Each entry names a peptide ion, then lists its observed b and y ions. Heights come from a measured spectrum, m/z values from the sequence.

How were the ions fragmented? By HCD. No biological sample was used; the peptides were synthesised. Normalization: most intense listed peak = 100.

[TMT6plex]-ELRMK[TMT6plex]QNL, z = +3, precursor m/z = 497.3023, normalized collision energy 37
132.102 [21] y1
246.145 [10] y2
314.703 [17] b3²⁺
359.213 [79] b1
431.755 [10] y5²⁺
472.297 [35] b2
509.805 [37] y6²⁺
558.852 [21] b5²⁺
566.347 [100] y7²⁺
622.881 [8] b6²⁺
731.461 [8] y4
759.438 [10] b4
862.502 [10] y5

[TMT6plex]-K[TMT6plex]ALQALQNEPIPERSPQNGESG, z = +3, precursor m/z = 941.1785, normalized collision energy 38
163.071 [8] y2
294.218 [4] b1²⁺
329.736 [11] b2²⁺
386.278 [22] b3²⁺
450.308 [86] b4²⁺
485.826 [100] b5²⁺
542.368 [49] b6²⁺
579.263 [1] y11²⁺
587.428 [15] b1
606.397 [44] b7²⁺
658.465 [9] b2
663.419 [31] b8²⁺
688.290 [7] y7
727.940 [22] b9²⁺
771.549 [10] b3
775.322 [2] y8
776.467 [3] b10²⁺
833.009 [1] b11²⁺
899.608 [16] b4
931.423 [7] y9
970.645 [15] b5
1024.107 [1] b14²⁺
1060.465 [1] y10
1083.729 [9] b6
1157.518 [29] y11
1211.788 [4] b7
1270.602 [3] y12
1325.831 [3] b8
1367.655 [25] y13
1454.873 [2] b9
1496.698 [2] y14
1610.740 [2] y15

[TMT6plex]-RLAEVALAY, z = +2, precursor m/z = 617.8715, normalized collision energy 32
182.081 [25] y1
253.118 [21] y2
350.221 [15] b4²⁺
366.202 [1] y3
386.271 [3] b1
399.755 [15] b5²⁺
435.274 [84] b6²⁺
491.816 [100] b7²⁺
527.335 [64] b8²⁺
570.393 [1] b3
699.435 [8] b4
798.503 [8] b5
869.541 [34] b6
982.625 [15] b7
1053.662 [6] b8

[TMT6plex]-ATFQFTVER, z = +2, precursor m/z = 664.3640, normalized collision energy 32
175.119 [100] y1
301.207 [39] b1
304.162 [7] y2
402.255 [22] b2
403.230 [6] y3
504.278 [10] y4
549.323 [29] b3
651.346 [16] y5
677.382 [94] b4
779.405 [16] y6
824.450 [53] b5
925.498 [67] b6
926.473 [48] y7
1024.567 [35] b7
1027.521 [64] y8
1153.609 [66] b8

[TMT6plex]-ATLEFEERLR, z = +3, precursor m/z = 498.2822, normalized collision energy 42
175.119 [97] y1
222.656 [27] y3²⁺
287.177 [67] y4²⁺
288.203 [27] y2
301.207 [38] b1
351.698 [5] y5²⁺
402.255 [100] b2
425.233 [46] y6²⁺
444.304 [11] y3
489.754 [6] y7²⁺
515.339 [70] b3
546.296 [14] y8²⁺
596.820 [13] y9²⁺
603.322 [9] b8²⁺
644.382 [78] b4
702.389 [4] y5
791.450 [11] b5
849.458 [6] y6
920.493 [8] b6
978.500 [4] y7
1049.535 [6] b7

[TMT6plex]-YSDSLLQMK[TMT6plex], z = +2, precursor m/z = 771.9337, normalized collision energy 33
376.276 [70] y1
393.234 [47] b1
480.266 [16] b2
507.316 [47] y2
595.292 [100] b3
635.375 [40] y3
682.325 [25] b4
748.459 [35] y4
795.409 [40] b5
861.543 [12] y5
908.493 [32] b6
948.575 [61] y6
1036.551 [30] b7
1063.602 [10] y7
1150.634 [24] y8
1167.592 [13] b8

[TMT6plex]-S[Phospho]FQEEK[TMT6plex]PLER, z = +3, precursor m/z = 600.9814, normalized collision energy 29
175.119 [100] y1
304.162 [5] y2
397.169 [30] b1
436.282 [69] y5²⁺
500.803 [54] y6²⁺
514.298 [31] y4
565.324 [41] y7²⁺
629.354 [23] y8²⁺
644.323 [68] b6²⁺
672.296 [9] b3
702.888 [58] y9²⁺
749.391 [11] b8²⁺
813.913 [55] b9²⁺
930.381 [7] b5

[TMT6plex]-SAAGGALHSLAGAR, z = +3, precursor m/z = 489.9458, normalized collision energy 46
175.119 [37] y1
246.156 [3] y2
303.178 [5] y3
317.202 [16] b1
356.198 [3] y7²⁺
374.215 [16] y4
388.239 [23] b2
447.753 [1] b8²⁺
459.276 [20] b3
487.299 [17] y5
491.269 [1] b9²⁺
516.298 [29] b4
573.319 [100] b5
574.331 [70] y6
644.357 [62] b6
711.390 [11] y7
757.441 [15] b7
824.474 [1] y8
1009.554 [2] y11

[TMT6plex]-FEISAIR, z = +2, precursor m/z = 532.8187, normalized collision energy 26
175.119 [100] y1
288.203 [2] y2
359.240 [3] y3
377.239 [11] b1
446.272 [7] y4
506.281 [37] b2
559.356 [35] y5
619.365 [14] b3
688.399 [24] y6
706.397 [18] b4
777.434 [85] b5
890.518 [59] b6

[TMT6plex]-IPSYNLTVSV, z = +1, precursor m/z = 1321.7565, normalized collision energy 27
343.254 [91] b1
440.307 [5] b2
527.339 [12] b3
690.402 [23] b4
804.445 [37] b5
917.529 [55] b6
979.509 [100] y9
1018.577 [70] b7
1117.646 [99] b8
1204.677 [36] b9

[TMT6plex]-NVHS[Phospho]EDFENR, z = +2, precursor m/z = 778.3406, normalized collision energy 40
175.119 [43] y1
289.162 [58] y2
344.213 [100] b1
418.204 [4] y3
443.282 [52] b2
496.208 [5] b6²⁺
565.273 [82] y4
580.340 [20] b3
680.300 [16] y5
809.342 [7] y6

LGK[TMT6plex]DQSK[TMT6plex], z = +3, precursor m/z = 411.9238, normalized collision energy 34
171.113 [13] b2
322.202 [12] b4²⁺
376.276 [58] y1
463.308 [100] y2
528.371 [15] b3
532.329 [19] y5²⁺
560.840 [58] y6²⁺
591.366 [12] y3
643.398 [13] b4
706.393 [6] y4